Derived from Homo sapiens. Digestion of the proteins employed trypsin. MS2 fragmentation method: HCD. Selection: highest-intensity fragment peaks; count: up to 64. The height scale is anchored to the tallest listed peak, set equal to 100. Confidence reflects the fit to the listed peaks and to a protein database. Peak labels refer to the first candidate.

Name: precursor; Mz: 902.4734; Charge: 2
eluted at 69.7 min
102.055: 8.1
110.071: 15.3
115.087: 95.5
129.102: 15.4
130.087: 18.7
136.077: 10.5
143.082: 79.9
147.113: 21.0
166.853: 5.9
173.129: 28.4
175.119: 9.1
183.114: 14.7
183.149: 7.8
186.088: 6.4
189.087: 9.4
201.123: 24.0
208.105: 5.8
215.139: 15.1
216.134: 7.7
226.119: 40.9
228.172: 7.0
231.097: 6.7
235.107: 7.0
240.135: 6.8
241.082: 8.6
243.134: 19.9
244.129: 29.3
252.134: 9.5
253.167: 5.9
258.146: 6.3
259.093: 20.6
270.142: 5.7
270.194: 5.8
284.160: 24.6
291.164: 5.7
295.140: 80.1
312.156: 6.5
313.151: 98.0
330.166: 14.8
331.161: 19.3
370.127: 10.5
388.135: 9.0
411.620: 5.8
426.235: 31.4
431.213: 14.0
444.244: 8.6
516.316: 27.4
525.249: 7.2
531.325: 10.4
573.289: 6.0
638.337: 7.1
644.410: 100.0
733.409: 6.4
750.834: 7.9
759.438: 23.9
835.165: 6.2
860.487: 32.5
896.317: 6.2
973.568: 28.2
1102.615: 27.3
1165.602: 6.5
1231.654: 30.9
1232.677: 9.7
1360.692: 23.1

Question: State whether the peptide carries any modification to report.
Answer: Yes. To be listed: carbamylation on the N-terminus.

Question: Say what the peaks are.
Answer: 102.055 immonium E | 115.087 a1 | 129.102 y1-H2O | 130.087 y1-NH3 | 143.082 b1 | 147.113 y1 | 173.129 int(SL-CO) | 183.114 int(SL-H2O) | 189.087 int(TS) | 201.123 int(SL) | 215.139 int(LT) | 216.134 a2 | 226.119 b2-H2O | 231.097 int(EE-CO) | 241.082 int(EE-H2O) | 243.134 int(LE) | 244.129 b2 | 258.146 y2-H2O | 259.093 int(EE) | 270.194 int(LR) | 312.156 int(SLE-H2O) | 313.151 b3-H2O | 330.166 int(SLE) | 331.161 b3 | 370.127 int(EEE-H2O) | 388.135 int(EEE) | 426.235 b4-H2O | 431.213 int(TSLE) | 444.244 b4 | 531.325 y4 | 573.289 b5 | 644.410 y5 | 759.438 y6 | 860.487 y7 | 973.568 y8 | 1102.615 y9 | 1231.654 y10 | 1360.692 y11

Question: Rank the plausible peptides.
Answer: [Carbamyl]-VTSLEEELTDLRVEK (99%)